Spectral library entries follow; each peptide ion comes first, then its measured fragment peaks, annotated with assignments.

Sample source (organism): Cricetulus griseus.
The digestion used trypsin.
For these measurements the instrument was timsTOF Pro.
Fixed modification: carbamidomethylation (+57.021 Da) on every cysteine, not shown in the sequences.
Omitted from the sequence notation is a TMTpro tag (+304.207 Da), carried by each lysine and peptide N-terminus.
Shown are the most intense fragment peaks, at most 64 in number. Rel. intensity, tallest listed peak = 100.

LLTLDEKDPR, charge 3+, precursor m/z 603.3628
112.09 4 imm(R-NH3)
159.11 6
175.12 67 y1
185.10 4
212.14 3
215.14 2
227.14 4
228.17 2
229.14 7
231.13 9
232.17 1
239.14 7
253.24 71
255.15 3 y2-NH3
255.25 89
259.26 78
263.28 81
265.28 100
272.17 22 y2
279.18 10
281.19 5
287.15 7
299.19 6
305.21 2 cleaved tag
315.18 19
345.16 3
347.15 3
355.25 3
373.28 4
389.21 4
390.30 2 a1
418.30 7 b1
457.28 2
459.31 3
465.25 2
531.38 6 b2
547.34 1
548.35 3
614.42 1 b3-H2O
632.43 5 b3
660.41 1
677.38 5
730.38 1
745.52 2 b4
787.41 1
792.40 3
860.54 4 b5
905.48 1
960.55 1
989.58 1 b6
1047.62 2
1119.62 1
1439.86 1
1536.91 7 b8
1646.95 3
1651.94 3
Chance of being right: 99%